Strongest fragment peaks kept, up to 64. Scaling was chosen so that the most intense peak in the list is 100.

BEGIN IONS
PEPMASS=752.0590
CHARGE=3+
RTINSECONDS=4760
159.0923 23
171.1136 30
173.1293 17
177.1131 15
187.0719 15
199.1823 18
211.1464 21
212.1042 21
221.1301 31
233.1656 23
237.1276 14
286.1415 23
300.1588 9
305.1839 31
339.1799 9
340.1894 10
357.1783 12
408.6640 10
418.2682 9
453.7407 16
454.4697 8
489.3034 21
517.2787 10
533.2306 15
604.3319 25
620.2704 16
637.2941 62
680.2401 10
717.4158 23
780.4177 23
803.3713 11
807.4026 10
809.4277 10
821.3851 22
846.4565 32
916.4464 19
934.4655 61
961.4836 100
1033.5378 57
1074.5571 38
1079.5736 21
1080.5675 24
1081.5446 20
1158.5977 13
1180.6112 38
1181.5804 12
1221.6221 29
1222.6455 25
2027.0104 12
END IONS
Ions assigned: nothing assigned
Ranked matches: unidentified

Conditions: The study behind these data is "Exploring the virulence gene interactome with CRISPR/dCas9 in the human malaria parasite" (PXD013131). The material is from Plasmodium falciparum 3D7. Recorded for this sample: strain: 3D7. Enzymatic digestion was performed using trypsin. Acquisition details: instrument Q Exactive HF-X, fragmentation HCD.